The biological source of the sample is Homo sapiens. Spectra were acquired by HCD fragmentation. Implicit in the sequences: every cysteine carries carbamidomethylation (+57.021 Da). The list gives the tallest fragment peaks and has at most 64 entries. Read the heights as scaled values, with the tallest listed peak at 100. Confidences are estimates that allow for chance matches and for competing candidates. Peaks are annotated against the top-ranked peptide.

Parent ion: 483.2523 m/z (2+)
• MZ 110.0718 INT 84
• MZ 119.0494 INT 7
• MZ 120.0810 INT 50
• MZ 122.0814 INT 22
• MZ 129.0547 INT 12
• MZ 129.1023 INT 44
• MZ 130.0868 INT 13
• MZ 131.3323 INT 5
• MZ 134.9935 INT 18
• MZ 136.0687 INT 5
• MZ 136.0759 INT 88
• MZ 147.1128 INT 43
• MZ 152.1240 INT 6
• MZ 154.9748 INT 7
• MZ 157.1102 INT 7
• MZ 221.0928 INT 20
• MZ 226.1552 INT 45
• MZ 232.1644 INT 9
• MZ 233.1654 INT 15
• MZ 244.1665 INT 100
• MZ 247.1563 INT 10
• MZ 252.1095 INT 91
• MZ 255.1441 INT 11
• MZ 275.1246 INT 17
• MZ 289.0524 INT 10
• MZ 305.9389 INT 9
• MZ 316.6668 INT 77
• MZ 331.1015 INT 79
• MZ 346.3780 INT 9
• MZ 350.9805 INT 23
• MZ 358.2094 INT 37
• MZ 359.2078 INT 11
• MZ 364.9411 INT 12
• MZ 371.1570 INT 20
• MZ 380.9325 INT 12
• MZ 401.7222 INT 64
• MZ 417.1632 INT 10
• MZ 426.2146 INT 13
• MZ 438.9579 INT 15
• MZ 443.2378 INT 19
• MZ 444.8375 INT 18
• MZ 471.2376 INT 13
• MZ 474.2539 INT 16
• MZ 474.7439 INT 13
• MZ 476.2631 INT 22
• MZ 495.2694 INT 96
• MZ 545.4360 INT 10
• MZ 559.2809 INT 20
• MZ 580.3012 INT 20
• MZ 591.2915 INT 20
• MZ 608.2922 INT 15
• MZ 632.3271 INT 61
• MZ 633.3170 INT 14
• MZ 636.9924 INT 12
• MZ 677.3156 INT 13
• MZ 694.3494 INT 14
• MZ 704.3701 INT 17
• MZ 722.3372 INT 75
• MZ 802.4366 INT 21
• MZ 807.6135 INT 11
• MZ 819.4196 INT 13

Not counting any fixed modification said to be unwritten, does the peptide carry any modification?
No modification to report.

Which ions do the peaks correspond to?
y1 = 147.1128, y2 = 244.1665, y3 = 358.2094, y4 = 495.2694, y5 = 632.3271, y5++ = 316.6668, y7 = 802.4366, y7++ = 401.7222, b2 = 221.0928, b4 = 471.2376, b5 = 608.2922, b6 = 722.3372, y1-H2O = 129.1023, y1-NH3 = 130.0868, y2-H2O = 226.1552, a4 = 443.2378, a5 = 580.3012, precursor-H2O++ = 474.2539, precursor-NH3++ = 474.7439, internal HN = 252.1095, internal HH = 275.1246, Imm-H = 110.0718, Imm-Y = 136.0759

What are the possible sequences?
YGLHHNPK
Probability: 99%

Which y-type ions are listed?
y1, y2, y3, y4, y5 and y7.

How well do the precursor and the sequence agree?
The mass error is +2.2 ppm, as the calculated m/z is 483.2512.

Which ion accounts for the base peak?
It is y2 at m/z 244.1665: the last 2 residues (PK), charge 1+.

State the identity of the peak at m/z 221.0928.
m/z: 221.0928 | Ion: b2 | Description: the first 2 residues (YG), charge 1+